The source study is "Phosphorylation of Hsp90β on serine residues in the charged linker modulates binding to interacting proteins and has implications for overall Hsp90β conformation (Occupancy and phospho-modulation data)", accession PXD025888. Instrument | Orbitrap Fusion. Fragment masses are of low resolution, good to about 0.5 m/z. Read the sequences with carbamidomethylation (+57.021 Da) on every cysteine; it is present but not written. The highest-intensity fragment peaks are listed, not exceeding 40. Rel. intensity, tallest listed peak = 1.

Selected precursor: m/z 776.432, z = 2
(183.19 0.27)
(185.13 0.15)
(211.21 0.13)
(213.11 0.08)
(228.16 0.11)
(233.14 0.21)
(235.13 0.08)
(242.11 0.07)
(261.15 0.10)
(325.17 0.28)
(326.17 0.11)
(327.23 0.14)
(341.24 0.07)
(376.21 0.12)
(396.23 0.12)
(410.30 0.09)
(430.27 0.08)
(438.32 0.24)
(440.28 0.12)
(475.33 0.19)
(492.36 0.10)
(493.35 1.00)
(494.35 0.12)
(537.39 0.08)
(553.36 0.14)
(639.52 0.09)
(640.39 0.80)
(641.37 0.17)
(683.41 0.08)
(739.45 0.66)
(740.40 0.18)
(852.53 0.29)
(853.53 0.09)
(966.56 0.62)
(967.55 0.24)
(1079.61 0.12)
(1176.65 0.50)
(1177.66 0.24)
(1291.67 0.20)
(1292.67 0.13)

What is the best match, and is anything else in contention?
LFDPINLVFPPGGR(+10)
Probability correct: 99%

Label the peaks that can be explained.
493.35 (y5), 640.39 (y6), 739.45 (y7), 966.56 (y9), 1176.65 (y11), 852.53 (y8), 1177.66 (y11 M+1), 967.55 (y9 M+1), 233.14 (a2), 1291.67 (y12), 475.33 (y5-H2O), 740.40 (y7 M+1), 641.37 (y6 M+1), 185.13 (y1), 494.35 (y5 M+1), 376.21 (b3), 396.23 (y4), 1079.61 (y10), 261.15 (b2), 853.53 (y8 M+1), 683.41 (b6-NH3), 242.11 (y2)

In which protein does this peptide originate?
Conserved oligomeric Golgi complex subunit 5 (COG5, Q9UP83), residues 493 to 506.